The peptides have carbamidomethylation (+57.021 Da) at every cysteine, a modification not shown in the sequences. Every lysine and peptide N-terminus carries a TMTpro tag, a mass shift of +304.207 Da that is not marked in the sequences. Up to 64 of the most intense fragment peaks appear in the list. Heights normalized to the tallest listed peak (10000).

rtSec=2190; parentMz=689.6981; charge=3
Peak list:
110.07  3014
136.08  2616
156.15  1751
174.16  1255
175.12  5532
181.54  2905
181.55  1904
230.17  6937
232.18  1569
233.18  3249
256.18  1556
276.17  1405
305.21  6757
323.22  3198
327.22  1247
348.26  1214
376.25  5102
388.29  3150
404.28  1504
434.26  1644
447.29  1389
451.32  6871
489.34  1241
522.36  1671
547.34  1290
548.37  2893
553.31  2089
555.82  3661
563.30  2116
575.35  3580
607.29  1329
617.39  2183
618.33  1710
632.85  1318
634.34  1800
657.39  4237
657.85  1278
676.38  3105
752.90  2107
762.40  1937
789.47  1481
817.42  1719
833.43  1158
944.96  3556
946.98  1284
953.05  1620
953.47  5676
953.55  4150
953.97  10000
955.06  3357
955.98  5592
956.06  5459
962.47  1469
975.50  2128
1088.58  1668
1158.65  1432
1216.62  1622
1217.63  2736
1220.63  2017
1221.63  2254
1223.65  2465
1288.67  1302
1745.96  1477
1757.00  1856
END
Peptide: EEAQAEIEQYRLQR
Estimated probability: 0.99
Modifications: only the fixed ones | Molecular formula: C82[13C]7H144N24[15N]2O30 | Backbone bonds with an ion: 7 of 13 | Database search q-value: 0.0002 | Source protein: V-type proton ATPase subunit G 1 (Atp6v1g1, Q9CR51) | Species: Mus musculus | Observed mass: 2066.072 Da | Residues the ladder does not order: I7-Q13
Annotated peaks:
136.08 immonium Y
175.12 y1
305.21 intact tag
434.26 b1
553.31 y8++
563.30 b2
634.34 b3
752.90 y12++
762.40 b4
817.42 y13++
833.43 b5
962.47 b6
975.50 y7-NH3
1088.58 y8-NH3
1217.63 y9-NH3
1288.67 y10-NH3

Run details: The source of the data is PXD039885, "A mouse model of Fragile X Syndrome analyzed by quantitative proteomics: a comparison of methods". Species of origin: Mus musculus. Sample conditions: material: cerebellum; tmt mix: wild type and Fmr1 knockout. The protease here was trypsin. Setup: Orbitrap Eclipse, HCD.